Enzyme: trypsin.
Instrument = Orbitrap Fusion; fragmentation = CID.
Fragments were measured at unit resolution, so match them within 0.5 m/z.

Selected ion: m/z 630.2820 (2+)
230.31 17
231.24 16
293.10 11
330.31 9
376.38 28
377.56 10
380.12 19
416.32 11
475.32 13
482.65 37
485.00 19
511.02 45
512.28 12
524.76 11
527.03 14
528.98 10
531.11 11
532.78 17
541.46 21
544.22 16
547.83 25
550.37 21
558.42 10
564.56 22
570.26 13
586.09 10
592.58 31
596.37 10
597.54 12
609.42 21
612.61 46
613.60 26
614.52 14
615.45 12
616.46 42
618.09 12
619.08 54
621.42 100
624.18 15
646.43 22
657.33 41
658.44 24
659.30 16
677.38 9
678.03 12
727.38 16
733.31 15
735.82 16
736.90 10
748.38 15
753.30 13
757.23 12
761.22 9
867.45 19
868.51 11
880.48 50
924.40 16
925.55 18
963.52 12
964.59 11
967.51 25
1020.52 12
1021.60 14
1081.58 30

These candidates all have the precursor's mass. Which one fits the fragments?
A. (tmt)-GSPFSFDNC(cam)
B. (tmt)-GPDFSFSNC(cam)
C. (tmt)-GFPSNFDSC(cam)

B, peptide (tmt)-GPDFSFSNC(cam). Matched b and y ions by option: 4 for A, 10 for B and 3 for C.

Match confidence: 0.99
Assigned peaks:
621.42 p-H2O++
880.48 b6+
1081.58 b8+
967.51 b7+
646.43 b4+
380.12 y3+
733.31 b5+
293.10 y2+
761.22 y6+